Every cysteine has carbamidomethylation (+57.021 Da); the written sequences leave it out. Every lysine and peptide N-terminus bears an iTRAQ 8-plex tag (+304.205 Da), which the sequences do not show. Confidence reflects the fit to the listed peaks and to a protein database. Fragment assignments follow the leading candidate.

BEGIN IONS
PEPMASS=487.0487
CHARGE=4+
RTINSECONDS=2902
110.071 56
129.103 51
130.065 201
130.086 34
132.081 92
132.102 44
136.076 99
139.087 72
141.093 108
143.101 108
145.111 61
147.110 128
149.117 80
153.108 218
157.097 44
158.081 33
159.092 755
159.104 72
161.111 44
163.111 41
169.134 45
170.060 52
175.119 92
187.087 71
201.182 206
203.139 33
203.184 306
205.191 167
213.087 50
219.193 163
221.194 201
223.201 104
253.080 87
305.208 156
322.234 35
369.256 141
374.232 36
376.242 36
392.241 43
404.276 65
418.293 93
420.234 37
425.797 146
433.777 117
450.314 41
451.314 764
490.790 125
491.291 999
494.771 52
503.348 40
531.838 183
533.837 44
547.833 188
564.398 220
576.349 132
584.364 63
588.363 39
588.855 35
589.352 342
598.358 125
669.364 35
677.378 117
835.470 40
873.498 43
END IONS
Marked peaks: 451.314: y1 | 564.398: y2 | 369.256: b1^2 | 433.777: b2^2 | 491.291: b3^2 | 547.833: b4^2 | 598.358: b5^2 | 589.352: b5-H2O^2 | 159.092: immonium W | 305.208: cleaved tag
Top candidate: KEDLTWLK
P(correct): 0.99
PTMs: only the fixed ones | Chemical formula: C69[13C]21H149N20[15N]3O23 | Theoretical neutral mass: 1944.1812 Da | Mass error: -8.0 ppm | Share of listed intensity explained: 45% | Bond coverage: 7 of 7 | Observed mass: 1944.166 Da | Peptide ends: one end was not made by the enzyme | Residues whose order the peaks leave open: none

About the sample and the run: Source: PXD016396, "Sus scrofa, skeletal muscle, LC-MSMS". Organism(s): Sus scrofa domesticus. Sample details: run type: fraction series; strain: Duroc x Landrace x Large White crossbred; material: longissimus dorsi skeletal muscle; multiplexed diets: control (1.31% lysine), lysine deficiency (0.83% lysine), lysine rescue, pooled reference; fraction: 14. Proteins were proteolysed with trypsin. Tandem mass spectra were obtained on Orbitrap Fusion by means of HCD fragmentation.